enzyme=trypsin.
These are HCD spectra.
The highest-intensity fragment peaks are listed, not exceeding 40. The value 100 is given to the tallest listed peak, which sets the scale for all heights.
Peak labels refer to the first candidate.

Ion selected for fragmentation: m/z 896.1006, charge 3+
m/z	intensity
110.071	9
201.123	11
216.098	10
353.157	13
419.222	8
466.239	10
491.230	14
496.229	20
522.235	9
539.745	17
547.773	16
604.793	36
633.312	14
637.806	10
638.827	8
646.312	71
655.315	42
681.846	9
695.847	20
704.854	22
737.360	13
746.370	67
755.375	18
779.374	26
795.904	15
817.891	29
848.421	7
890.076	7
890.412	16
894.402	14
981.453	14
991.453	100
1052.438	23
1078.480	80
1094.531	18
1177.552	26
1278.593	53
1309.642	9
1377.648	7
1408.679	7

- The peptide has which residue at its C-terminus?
  The residue is lysine (K).

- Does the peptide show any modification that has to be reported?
  None.

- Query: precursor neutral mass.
  Take the m/z, subtract 1.00728, multiply what remains by 3, and you get 2685.280 Da.

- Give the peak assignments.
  {"110.07": "imm H", "201.12": "internal-TV", "216.10": "b2", "353.16": "b3", "419.22": "y5", "466.24": "b4", "491.23": "b9++", "496.23": "y11++", "522.24": "y6", "539.75": "y12++", "547.77": "b10++", "604.79": "b11++", "646.31": "b12-H2O++", "655.32": "b12++", "695.85": "b13-H2O++", "704.85": "b13++", "746.37": "b14-H2O++", "755.38": "b14++", "779.37": "y9", "795.90": "b15-H2O++", "848.42": "b16++", "890.41": "p-NH3+++", "894.40": "y10", "981.45": "b9", "991.45": "y11", "1078.48": "y12", "1094.53": "b10", "1177.55": "y13", "1278.59": "y14", "1309.64": "b12", "1377.65": "y15", "1408.68": "b13"}

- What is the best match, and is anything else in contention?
    TNHIGHTGYLNTVTVSPDGSLCASGGK (99%)